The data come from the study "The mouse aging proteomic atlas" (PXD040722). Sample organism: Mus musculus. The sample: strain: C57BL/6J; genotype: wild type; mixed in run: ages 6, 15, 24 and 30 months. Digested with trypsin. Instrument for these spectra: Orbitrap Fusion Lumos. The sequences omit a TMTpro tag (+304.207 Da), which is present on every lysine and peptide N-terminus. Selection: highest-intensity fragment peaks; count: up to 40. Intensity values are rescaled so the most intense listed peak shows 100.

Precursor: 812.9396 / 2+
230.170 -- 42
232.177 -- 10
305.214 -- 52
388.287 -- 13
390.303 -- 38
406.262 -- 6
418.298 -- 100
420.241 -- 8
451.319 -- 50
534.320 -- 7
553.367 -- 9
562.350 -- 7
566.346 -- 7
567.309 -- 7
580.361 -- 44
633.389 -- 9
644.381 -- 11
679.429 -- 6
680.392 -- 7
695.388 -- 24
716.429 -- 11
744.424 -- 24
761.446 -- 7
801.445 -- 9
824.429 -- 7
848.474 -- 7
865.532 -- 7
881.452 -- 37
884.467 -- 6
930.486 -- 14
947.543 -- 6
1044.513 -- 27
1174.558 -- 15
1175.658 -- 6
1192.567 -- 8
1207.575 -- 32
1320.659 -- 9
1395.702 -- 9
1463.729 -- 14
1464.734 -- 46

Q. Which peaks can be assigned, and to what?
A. y1 +K 451.319, y2 +E 580.361, y3 +D 695.388, y4 +E 824.429, y5 +G 881.452, y6 +Y 1044.513, y7 +Y 1207.575, b1 +L 418.298, b3 +YY 744.424, b4 +G 801.445, b5 +E 930.486, b7 +DE 1174.558, y2-H2O 562.350, a1 390.303, a2 553.367, a3 716.429, cleaved tag 305.214

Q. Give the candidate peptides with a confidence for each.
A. LYYGEDEK
Assignment confidence: confident, 99%
Competing matches: none